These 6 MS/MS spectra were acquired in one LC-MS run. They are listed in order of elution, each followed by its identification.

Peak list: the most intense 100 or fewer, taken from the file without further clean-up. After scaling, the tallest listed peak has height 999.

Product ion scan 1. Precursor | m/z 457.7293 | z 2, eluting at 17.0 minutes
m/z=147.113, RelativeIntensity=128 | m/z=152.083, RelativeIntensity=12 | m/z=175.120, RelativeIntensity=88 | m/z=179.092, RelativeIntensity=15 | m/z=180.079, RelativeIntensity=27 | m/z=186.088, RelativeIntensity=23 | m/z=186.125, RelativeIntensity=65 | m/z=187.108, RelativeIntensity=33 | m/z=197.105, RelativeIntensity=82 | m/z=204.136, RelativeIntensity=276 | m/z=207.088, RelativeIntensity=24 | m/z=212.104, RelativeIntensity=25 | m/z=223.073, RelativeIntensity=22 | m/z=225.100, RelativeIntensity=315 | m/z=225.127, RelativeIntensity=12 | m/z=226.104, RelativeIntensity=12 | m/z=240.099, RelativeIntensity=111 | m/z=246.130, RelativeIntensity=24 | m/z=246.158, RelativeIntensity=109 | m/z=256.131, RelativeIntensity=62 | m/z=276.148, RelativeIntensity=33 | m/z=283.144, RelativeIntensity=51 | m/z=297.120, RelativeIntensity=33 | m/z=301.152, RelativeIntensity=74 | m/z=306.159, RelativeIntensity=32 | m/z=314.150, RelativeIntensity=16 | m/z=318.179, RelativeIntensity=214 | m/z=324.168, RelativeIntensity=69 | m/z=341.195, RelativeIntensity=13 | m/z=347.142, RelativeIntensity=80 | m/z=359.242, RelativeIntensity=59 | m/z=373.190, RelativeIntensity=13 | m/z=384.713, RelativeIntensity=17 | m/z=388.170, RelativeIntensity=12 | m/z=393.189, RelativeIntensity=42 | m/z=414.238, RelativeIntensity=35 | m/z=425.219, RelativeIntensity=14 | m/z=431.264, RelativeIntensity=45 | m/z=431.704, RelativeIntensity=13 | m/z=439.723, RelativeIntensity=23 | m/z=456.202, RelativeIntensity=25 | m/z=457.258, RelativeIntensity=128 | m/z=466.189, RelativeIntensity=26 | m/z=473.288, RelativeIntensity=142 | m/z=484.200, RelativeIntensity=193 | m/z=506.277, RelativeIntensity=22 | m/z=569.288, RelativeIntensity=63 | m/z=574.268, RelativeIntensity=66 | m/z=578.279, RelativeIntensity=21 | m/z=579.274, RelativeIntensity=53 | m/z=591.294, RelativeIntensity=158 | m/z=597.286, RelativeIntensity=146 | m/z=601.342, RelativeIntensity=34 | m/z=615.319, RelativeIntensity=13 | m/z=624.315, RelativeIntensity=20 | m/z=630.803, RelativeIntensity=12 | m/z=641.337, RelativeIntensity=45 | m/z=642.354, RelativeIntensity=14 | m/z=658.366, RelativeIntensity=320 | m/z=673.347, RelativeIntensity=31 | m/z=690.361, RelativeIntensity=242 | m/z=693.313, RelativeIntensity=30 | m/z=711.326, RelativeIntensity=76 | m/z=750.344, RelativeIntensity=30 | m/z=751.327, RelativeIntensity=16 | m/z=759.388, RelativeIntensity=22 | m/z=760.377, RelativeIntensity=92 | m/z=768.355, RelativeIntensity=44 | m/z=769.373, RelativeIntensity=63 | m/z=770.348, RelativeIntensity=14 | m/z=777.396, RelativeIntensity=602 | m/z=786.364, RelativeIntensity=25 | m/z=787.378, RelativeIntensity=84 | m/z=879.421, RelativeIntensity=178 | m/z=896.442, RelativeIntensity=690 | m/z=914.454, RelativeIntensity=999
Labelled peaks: precursor 914.45, y7 777.40, b2 225.10, y2 204.14, y6 690.36, y3 318.18, b4 484.20, y5 591.29, b5 597.29, y1 147.11, y7-17 760.38, a2 197.11, int(SVC[+57.0215]) 347.14, b6 711.33, y3-17 301.15, b3 324.17, y5-17 574.27, y2-18 186.13, a5 569.29, b5-18 579.27, y4 431.26, b7 768.36, y4-17 414.24, y2-17 187.11, b3-18 306.16, b6-18 693.31, b7-18 750.34, b4-18 466.19, a4 456.20, b2-18 207.09, y7-18 759.39, b7-17 751.33, int(VC[+57.0215]I) 373.19, b2 iso1 226.10, int(C[+57.0215]IN) 388.17
Assignment: HSVC[+57.0215]INGK [99%]

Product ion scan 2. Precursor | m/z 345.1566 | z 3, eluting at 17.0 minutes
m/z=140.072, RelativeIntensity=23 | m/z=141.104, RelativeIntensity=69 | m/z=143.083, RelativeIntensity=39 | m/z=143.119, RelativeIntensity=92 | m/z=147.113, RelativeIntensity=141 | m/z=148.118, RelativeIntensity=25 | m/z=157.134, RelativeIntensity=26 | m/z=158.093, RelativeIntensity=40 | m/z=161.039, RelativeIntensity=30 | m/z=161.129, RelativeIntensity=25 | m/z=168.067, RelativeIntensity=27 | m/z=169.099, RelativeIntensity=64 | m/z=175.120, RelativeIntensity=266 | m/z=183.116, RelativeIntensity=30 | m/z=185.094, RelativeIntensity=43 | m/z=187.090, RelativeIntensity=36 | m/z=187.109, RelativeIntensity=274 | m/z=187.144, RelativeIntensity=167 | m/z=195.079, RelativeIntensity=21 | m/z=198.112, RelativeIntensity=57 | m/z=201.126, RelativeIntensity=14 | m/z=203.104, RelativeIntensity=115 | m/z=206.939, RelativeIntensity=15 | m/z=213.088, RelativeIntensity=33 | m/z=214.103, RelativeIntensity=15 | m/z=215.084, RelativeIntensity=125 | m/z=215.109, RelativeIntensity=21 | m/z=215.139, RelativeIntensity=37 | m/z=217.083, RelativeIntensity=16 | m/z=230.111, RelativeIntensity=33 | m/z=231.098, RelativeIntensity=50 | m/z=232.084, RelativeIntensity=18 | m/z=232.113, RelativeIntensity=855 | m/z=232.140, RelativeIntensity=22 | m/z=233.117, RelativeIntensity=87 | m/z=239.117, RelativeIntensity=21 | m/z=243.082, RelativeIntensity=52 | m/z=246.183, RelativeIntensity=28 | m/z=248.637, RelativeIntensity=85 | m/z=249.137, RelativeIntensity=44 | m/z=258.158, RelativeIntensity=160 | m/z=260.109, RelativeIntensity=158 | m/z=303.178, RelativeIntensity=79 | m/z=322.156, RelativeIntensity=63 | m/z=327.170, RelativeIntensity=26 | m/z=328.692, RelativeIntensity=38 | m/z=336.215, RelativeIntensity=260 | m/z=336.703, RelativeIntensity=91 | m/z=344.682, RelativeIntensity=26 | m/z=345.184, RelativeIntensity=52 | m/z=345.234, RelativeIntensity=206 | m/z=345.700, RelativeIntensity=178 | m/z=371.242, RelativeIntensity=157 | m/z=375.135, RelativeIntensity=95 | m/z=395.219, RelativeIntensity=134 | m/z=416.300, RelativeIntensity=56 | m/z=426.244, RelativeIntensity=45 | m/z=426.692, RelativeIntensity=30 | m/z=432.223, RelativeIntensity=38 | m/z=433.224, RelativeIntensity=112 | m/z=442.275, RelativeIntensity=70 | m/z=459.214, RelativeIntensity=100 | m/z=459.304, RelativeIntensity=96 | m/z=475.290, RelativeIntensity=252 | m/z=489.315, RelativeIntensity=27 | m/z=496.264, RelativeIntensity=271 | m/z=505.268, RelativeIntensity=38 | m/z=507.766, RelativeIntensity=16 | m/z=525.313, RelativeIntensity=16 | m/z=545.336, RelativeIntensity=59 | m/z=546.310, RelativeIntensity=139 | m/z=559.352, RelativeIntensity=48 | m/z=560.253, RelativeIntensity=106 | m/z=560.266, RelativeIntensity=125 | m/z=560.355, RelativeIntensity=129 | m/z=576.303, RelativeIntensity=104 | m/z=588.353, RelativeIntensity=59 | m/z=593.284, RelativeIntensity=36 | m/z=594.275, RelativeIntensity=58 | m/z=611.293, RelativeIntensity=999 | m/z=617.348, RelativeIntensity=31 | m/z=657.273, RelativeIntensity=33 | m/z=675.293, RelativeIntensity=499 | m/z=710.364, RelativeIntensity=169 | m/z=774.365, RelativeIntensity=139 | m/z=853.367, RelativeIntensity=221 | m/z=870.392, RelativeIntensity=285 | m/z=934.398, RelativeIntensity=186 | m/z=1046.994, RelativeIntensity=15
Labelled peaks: y5-64 611.29, a2 232.11, y5 675.29, y7-64 870.39, y4-64 496.26, y1 175.12, y7 934.40, y6-64 710.36, y2-64 258.16, b2 260.11, y6 774.37, y3-64 395.22, y4 560.27, y3 459.21, int(C[+57.0215]VD) 375.14, a2 iso1 233.12, y2 322.16, y3-64^2+ 198.11, y1-17 158.09, y5-18 657.27, y3^2+ 230.11
Assignment: VC[+57.0215]VDTHM[+15.9949]R [99%]

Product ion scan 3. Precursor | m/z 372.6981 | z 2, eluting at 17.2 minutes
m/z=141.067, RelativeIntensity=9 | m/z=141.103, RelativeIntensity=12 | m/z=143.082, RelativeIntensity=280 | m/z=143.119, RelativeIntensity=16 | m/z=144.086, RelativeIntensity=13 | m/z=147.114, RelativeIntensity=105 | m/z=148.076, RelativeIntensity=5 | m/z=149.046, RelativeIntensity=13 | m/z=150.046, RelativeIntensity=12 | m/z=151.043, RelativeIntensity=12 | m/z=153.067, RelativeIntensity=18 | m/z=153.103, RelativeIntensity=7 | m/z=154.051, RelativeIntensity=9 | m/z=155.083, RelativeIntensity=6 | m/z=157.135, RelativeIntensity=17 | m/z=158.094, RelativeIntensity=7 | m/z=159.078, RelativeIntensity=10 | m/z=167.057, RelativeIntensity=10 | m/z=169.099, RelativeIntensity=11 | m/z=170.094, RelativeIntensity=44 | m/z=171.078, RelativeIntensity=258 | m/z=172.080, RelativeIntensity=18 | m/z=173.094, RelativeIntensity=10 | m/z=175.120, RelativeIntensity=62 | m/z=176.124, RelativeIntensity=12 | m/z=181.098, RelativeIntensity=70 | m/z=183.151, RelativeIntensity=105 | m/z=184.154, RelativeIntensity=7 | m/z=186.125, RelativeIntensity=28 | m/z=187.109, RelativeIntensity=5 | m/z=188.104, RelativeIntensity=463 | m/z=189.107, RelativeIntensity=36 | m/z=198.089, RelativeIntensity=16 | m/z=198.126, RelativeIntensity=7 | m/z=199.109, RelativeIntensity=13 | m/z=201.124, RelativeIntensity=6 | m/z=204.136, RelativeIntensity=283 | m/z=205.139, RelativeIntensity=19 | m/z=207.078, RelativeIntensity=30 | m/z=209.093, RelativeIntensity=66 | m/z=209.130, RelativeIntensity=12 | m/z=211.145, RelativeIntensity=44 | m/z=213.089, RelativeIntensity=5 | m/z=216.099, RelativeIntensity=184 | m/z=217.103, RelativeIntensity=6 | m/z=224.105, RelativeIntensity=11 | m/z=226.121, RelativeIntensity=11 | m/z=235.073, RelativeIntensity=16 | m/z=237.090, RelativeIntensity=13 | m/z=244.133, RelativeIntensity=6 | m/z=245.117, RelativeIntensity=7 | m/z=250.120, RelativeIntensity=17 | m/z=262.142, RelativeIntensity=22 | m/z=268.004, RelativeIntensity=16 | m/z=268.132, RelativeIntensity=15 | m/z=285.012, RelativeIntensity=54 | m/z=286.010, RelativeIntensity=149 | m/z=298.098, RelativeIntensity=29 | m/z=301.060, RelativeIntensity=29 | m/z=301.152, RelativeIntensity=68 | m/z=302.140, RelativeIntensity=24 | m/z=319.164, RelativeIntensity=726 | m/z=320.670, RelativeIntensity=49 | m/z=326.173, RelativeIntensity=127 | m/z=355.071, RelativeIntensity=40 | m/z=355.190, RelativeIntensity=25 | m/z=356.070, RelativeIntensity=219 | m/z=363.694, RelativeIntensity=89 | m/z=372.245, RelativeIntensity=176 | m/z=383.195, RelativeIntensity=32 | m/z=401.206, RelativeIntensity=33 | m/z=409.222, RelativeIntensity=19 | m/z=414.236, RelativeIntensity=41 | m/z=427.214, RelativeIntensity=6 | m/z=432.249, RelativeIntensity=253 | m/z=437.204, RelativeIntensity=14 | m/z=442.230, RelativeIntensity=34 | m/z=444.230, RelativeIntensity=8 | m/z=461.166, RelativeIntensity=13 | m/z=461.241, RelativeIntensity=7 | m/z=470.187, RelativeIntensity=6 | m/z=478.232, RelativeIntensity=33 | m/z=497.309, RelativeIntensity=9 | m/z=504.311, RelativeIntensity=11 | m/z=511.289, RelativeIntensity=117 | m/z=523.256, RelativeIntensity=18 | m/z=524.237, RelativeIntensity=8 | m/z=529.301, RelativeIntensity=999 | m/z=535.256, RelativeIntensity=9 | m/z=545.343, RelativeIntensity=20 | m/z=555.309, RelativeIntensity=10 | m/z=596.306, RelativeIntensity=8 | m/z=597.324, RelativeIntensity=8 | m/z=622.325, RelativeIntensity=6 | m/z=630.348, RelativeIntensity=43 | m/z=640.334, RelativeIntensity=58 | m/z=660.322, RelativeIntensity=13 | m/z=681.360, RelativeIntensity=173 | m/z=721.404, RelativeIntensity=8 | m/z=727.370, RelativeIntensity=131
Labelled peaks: y5 529.30, y3 319.16, a2 188.10, y2 204.14, y4 432.25, b2 216.10, int(PID) 326.17, y5-18 511.29, y1 147.11, int(PI-28) 183.15, precursor-18^2+ 363.69, int(TP-18) 181.10, y3-18 301.15, int(PI) 211.15, y6 630.35, y4-18 414.24, a2 iso1 189.11, int(PIDG) 383.20, y2-18 186.13, y3-17 302.14, y2 iso1 205.14, b5-18 523.26, b2-18 198.09, int(TP) 199.11, b5-17 524.24, int(PI-28) iso1 184.15, b2 iso1 217.10, y2-17 187.11
Assignment: NTPIDGK [99%]

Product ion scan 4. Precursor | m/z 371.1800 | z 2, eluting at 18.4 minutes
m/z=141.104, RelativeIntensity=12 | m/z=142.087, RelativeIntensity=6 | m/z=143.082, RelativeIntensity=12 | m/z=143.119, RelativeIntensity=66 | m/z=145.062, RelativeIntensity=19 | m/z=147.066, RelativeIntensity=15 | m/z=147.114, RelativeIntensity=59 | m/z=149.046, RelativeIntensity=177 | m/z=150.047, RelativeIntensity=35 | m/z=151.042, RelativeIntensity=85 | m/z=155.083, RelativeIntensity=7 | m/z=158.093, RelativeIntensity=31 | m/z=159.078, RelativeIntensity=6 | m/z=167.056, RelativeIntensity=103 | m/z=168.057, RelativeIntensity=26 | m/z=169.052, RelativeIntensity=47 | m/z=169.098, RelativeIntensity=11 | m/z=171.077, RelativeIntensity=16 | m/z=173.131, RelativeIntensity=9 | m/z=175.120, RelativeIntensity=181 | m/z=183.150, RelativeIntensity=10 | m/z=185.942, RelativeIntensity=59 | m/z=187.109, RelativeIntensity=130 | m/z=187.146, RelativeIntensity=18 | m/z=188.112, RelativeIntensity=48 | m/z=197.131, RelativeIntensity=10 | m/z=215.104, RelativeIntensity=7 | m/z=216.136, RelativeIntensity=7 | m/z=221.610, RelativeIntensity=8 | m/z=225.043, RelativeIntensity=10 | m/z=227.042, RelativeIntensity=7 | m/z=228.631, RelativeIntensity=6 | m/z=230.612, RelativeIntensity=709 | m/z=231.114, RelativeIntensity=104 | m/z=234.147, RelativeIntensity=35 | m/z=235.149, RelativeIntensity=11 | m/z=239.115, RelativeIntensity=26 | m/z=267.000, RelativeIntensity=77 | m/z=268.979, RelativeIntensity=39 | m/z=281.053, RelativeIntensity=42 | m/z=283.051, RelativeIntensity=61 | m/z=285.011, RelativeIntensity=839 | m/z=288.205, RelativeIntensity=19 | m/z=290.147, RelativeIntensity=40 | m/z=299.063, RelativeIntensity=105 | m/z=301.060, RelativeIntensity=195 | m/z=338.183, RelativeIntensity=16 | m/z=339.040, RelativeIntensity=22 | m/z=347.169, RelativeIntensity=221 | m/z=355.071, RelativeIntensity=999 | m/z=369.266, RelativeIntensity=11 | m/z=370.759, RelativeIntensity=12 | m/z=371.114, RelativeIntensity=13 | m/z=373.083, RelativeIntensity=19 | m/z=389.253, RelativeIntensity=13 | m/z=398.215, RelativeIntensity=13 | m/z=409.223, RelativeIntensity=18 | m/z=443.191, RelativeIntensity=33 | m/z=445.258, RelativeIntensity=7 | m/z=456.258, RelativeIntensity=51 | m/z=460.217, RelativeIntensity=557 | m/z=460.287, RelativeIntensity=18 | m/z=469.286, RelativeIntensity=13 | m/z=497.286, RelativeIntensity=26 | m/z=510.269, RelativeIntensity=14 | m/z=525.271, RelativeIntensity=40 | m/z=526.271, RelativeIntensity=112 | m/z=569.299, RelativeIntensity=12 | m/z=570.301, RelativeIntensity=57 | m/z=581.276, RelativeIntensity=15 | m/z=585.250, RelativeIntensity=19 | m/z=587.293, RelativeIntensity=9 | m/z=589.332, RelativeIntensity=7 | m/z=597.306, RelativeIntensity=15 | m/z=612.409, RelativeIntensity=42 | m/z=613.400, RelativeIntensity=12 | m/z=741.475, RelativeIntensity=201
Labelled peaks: y1 175.12, y5-18^2+ 290.15, y1-17 158.09, b2 145.06, y3 409.22, y5 597.31, y4 510.27
Assignment: SGSTFSR [90%]

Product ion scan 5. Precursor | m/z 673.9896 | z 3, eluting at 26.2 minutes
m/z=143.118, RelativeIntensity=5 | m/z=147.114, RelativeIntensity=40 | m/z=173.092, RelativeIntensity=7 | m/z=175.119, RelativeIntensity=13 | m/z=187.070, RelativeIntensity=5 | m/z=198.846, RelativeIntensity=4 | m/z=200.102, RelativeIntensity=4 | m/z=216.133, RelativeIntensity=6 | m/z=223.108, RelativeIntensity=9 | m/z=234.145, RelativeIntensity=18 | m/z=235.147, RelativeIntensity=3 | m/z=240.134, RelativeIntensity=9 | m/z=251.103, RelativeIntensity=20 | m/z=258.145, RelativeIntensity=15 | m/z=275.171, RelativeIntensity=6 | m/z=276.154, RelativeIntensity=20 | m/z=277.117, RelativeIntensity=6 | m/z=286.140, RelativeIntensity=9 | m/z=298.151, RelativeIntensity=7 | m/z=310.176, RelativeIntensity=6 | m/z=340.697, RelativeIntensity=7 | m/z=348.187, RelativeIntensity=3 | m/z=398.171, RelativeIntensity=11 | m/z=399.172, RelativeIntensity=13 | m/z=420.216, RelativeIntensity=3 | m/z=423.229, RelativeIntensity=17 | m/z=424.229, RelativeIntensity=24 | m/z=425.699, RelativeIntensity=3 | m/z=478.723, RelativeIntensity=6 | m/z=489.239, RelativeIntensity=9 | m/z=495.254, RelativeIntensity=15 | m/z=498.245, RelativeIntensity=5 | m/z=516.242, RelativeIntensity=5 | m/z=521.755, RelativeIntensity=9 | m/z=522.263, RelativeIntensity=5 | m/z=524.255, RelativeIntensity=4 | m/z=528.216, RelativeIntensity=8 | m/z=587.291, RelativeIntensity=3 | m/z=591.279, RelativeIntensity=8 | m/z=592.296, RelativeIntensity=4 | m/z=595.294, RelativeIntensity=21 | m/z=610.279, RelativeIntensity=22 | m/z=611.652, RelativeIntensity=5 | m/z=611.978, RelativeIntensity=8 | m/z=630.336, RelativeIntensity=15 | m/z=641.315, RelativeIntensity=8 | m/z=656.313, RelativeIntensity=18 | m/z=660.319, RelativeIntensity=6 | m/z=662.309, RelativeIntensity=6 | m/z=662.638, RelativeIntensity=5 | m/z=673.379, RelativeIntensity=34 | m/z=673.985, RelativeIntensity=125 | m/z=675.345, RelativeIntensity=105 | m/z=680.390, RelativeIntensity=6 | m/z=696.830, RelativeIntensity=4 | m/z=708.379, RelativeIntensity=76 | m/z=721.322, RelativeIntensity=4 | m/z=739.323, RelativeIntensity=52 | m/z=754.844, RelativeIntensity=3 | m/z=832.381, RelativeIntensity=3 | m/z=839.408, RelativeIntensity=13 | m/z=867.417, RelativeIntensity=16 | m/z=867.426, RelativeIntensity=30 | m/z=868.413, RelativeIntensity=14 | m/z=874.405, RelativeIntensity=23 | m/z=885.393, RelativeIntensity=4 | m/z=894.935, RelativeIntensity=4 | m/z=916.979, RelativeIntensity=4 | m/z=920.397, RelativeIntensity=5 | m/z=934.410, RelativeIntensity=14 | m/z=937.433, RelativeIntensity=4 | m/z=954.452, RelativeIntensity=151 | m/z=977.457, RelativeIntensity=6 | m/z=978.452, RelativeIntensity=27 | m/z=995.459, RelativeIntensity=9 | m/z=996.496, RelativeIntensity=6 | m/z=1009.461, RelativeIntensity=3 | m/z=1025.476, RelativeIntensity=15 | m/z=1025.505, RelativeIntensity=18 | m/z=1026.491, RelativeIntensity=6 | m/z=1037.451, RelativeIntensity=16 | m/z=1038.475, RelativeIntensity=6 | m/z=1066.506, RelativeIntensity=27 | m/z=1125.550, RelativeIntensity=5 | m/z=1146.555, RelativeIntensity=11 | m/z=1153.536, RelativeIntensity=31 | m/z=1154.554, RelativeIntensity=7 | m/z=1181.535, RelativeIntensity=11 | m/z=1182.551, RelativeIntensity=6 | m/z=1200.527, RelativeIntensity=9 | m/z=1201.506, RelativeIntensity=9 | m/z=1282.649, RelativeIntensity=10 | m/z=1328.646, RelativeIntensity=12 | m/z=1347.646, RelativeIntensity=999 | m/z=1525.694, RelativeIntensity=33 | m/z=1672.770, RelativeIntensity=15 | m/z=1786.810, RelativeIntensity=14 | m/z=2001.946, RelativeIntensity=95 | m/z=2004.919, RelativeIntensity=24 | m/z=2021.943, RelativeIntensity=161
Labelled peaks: b8 954.45, precursor^3+ 673.99, b6 708.38, y6 739.32, y1 147.11, b13 1525.69, b10 1153.54, y9 1066.51, y8-17 978.45, y5 610.28, b5 595.29, b2-18 276.15, y2 234.15, y7 867.42, y4 495.25, b9 1025.48, b14 1672.77, b15 1786.81, y7 iso1 868.41, b7 839.41, y10 1181.54, y8-18^2+ 489.24, y8 995.46, b11^2+ 641.32, y10^2+ 591.28, b5^2+ 298.15, y2-18 216.13, y8-18 977.46, y8^2+ 498.25, b12-18^2+ 696.83, b4 524.26, b15-17^2+ 885.39, y6-18 721.32, b16^2+ 937.43, b13-17^2+ 754.84, y7-17^2+ 425.70, y3 348.19, y2 iso1 235.15, b7^2+ 420.22
Assignment: HRTEALMDAQKEDFNSK [99%]

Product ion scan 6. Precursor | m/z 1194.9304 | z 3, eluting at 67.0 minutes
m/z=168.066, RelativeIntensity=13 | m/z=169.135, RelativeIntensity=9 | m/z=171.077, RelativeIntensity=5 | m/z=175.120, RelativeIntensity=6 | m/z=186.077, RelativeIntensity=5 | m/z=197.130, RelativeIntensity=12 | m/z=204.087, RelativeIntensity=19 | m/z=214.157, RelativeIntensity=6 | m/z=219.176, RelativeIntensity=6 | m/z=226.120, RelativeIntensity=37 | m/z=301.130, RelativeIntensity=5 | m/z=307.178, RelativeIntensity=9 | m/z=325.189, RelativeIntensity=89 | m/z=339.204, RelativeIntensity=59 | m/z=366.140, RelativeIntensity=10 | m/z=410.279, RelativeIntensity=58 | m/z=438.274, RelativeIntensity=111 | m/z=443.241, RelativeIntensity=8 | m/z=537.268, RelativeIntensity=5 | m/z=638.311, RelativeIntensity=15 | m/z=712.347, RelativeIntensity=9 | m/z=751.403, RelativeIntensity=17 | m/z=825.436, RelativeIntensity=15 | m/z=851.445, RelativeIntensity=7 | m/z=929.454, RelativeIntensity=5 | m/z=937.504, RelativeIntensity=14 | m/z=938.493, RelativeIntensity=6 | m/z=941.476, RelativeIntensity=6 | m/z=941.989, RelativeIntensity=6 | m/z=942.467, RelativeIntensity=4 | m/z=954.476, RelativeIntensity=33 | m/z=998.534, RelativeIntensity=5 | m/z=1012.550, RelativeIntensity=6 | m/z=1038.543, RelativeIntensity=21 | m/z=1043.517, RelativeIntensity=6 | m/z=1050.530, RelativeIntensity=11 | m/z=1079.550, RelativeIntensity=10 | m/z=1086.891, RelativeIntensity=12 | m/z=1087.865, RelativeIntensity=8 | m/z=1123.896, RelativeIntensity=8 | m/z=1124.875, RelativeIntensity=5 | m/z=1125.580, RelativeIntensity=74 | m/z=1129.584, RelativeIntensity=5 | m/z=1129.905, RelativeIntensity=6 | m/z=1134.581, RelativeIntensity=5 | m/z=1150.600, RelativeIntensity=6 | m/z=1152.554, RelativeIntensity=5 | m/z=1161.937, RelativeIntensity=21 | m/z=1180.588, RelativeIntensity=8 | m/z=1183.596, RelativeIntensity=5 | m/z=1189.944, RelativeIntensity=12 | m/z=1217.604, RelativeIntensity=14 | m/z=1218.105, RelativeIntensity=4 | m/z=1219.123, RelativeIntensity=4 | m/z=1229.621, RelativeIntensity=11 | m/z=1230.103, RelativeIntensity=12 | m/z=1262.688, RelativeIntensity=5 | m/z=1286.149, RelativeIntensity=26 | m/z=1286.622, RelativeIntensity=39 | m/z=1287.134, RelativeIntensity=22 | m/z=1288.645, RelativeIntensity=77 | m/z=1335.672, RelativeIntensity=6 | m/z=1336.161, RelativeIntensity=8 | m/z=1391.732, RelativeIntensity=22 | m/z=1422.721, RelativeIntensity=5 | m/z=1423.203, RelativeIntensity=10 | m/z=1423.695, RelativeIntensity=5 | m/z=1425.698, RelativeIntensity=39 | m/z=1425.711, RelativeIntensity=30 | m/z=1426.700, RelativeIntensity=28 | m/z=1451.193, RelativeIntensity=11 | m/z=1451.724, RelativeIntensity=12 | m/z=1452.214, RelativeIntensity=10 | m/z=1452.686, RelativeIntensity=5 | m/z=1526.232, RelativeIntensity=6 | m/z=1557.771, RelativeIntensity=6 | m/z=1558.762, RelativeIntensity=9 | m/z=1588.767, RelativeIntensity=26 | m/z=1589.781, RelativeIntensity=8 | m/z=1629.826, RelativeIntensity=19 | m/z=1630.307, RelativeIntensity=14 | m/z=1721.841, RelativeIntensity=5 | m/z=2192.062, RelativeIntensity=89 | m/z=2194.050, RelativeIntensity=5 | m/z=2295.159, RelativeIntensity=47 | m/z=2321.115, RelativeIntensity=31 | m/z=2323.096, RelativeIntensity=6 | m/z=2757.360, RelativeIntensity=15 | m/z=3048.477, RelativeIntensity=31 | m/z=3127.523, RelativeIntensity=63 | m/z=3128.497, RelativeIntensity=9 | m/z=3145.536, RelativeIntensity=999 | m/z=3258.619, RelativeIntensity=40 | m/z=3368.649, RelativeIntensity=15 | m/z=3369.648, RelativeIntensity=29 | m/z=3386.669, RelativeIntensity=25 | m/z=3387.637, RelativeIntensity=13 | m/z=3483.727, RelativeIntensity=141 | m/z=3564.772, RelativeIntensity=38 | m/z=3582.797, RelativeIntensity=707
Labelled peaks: y28 3145.54, precursor 3582.80, y31 3483.73, b4 438.27, b3 325.19, y19 2192.06, y12 1288.65, y11 1125.58, y28-18 3127.52, int(PQI) 339.20, a4 410.28, b20 2295.16, y29 3258.62, y13 1425.70, int(PQ) 226.12, y27 3048.48, y20 2321.12, y30-18 iso1 3369.65, y13 iso1 1426.70, y14 1588.77, y30 3386.67, b13 1391.73, y10 1038.54, y29^2+ 1629.83, y7 751.40, y30-18 3368.65, y6 638.31, y24 2757.36, y9 937.50, y21^2+ 1217.60, b2 197.13, y26^2+ 1451.19, b21^2+ 1229.62, b19^2+ 1079.55, a2 169.14, b28-17^2+ 1558.76, b3-18 307.18, y14 iso1 1589.78, b10 1012.55, b17^2+ 941.48, y1 175.12, y23^2+ 1335.67, y5 537.27, b12 1262.69, int(YH) 301.13, y20-17^2+ 1152.55, y21^2+ iso1 1218.11
Assignment: VPQIPFGSSVHIEPYTELYHYSTSVITSSSTR [99%]

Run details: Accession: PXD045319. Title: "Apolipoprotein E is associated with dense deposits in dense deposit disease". The biological source of the sample is Homo sapiens. The sample: material: laser-microdissected glomeruli (FFPE kidney biopsy); clinical group: dense deposit disease. Proteins were subjected to digestion with trypsin.